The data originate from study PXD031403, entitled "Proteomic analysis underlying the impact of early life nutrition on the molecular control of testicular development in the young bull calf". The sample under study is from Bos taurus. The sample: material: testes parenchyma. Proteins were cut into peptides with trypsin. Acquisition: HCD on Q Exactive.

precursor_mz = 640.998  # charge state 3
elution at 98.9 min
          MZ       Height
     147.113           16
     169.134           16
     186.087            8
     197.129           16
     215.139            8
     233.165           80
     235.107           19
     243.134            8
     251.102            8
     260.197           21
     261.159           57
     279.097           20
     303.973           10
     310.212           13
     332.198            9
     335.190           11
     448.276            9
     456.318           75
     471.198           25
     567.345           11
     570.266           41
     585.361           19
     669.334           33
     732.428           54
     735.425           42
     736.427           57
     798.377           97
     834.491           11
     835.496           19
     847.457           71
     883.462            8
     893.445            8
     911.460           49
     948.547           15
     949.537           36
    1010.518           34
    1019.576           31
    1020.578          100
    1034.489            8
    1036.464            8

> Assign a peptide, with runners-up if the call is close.
DFAHVVEIYDFEPVLK (99%)

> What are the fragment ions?
147.113 (y1), 169.134 (internal-PV-CO), 197.129 (internal-PV), 215.139 (internal-EI-CO), 235.107 (a2), 243.134 (internal-EI), 251.102 (internal-YD-CO), 260.197 (y2), 279.097 (internal-YD), 310.212 (internal-PVL), 456.318 (y4), 471.198 (b4), 567.345 (y5-H2O), 570.266 (b5), 585.361 (y5), 669.334 (b6), 732.428 (y6), 798.377 (b7), 847.457 (y7), 883.462 (a8), 893.445 (b8-H2O), 911.460 (b8), 1010.518 (y8)
Apparently also in the isolation window: FLANVSTVLTSK, charge 2, m/z 640.37; its peaks: 261.159 (b2), 332.198 (b3), 335.190 (y3), 448.276 (y4), 735.425 (y7), 834.491 (y8), 1019.576 (y10)